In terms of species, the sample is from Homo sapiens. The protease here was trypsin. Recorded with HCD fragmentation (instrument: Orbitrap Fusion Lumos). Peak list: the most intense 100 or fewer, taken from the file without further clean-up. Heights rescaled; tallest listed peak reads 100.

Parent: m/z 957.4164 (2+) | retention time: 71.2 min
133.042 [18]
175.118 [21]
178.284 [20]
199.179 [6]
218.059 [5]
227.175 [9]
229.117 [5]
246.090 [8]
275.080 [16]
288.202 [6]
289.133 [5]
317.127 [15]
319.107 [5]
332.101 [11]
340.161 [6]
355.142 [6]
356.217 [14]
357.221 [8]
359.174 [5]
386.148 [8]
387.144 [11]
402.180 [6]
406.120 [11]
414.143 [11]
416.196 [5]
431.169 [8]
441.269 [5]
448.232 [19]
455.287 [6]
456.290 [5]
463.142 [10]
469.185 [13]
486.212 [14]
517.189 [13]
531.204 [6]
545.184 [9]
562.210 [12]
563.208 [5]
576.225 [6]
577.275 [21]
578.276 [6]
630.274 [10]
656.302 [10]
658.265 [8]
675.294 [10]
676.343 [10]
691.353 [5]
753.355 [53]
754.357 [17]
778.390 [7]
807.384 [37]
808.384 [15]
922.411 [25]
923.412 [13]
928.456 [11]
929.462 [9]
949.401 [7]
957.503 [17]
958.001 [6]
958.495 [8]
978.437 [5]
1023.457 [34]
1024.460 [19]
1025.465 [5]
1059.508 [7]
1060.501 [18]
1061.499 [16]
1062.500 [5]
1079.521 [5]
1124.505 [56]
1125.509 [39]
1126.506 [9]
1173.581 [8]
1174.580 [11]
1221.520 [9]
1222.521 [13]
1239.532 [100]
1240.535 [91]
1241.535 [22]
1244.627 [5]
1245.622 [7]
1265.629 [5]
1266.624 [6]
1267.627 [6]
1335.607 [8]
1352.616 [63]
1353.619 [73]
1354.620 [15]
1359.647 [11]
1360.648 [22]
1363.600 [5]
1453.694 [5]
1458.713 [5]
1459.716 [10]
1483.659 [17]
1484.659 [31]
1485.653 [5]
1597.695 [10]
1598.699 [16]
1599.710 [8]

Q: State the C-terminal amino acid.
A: That is arginine (R).

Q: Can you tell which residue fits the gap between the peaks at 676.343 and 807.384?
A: The residue matching the gap of 131.041 is methionine (M), residue mass 131.040.

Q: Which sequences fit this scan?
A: VGC(cam)NMLDTTDMVEC(cam)LR (confident)

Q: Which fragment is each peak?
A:
* 175.118 = y1
* 288.202 = y2
* 448.232 = y3
* 577.275 = y4
* 676.343 = y5
* 807.384 = y6
* 922.411 = y7
* 1023.457 = y8
* 1124.505 = y9
* 1239.532 = y10
* 1352.616 = y11
* 1483.659 = y12
* 1597.695 = y13
* 317.127 = b3
* 431.169 = b4
* 562.210 = b5
* 675.294 = b6
* 1221.520 = y10-H2O
* 414.143 = b4-NH3
* 545.184 = b5-NH3
* 658.265 = b6-NH3
* 289.133 = a3
* 218.059 = int. GC(cam)
* 229.117 = int. LD
* 246.090 = int. NM
* 275.080 = int. C(cam)N
* 332.101 = int. GC(cam)N
* 359.174 = int. NML
* 406.120 = int. C(cam)NM
* 463.142 = int. GC(cam)NM
* 133.042 = imm. C(cam)
* 563.208 = b5 M+1
* 578.276 = y4 M+1
* 808.384 = y6 M+1
* 923.412 = y7 M+1
* 1024.460 = y8 M+1
* 1025.465 = y8 M+2
* 1125.509 = y9 M+1
* 1126.506 = y9 M+2
* 1222.521 = y10-H2O M+1
* 1240.535 = y10 M+1
* 1241.535 = y10 M+2
* 1353.619 = y11 M+1
* 1354.620 = y11 M+2
* 1598.699 = y13 M+1
* 1599.710 = y13 M+2

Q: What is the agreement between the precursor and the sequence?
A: With a calculated m/z of 957.4148, the error comes to +1.6 ppm.